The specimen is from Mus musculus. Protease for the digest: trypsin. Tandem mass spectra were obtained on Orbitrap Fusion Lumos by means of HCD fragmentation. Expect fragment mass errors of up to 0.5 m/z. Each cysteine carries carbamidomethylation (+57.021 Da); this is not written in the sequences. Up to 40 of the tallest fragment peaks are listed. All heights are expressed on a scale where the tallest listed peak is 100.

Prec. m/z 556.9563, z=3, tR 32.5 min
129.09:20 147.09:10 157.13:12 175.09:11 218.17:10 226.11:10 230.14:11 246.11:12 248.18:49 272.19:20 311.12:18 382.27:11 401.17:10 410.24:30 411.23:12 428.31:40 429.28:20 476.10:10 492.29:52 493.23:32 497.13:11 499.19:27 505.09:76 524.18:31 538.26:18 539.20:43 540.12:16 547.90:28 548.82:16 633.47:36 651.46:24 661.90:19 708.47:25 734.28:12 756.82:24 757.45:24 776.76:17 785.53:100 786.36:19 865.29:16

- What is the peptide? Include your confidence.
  {"VGPNSSEEKKHLDTK": "99%"}

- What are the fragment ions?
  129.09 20 a2 or y1-H2O
147.09 10 y1
157.13 12 b2
175.09 11 unknown
218.17 10 unknown
226.11 10 a3
230.14 11 y2-H2O
246.11 12 unknown
248.18 49 y2
272.19 20 unknown
311.12 18 unknown
382.27 11 unknown
401.17 10 b8²⁺
410.24 30 unknown
411.23 12 unknown
428.31 40 unknown
429.28 20 unknown
476.10 10 y4
492.29 52 unknown
493.23 32 unknown
497.13 11 unknown
499.19 27 unknown
505.09 76 y13³⁺
524.18 31 y14³⁺ or b6-H2O
538.26 18 unknown
539.20 43 unknown
540.12 16 unknown
547.90 28 unknown
548.82 16 unknown
633.47 36 unknown
651.46 24 y11²⁺
661.90 19 unknown
708.47 25 y12²⁺
734.28 12 unknown
756.82 24 y13²⁺
757.45 24 unknown
776.76 17 unknown
785.53 100 y14²⁺
786.36 19 unknown
865.29 16 unknown

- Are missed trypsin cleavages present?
  2, namely after K9 and K10.

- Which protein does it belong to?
  Fragile X messenger ribonucleoprotein 1 (Fmr1, P35922), residues 345 to 359.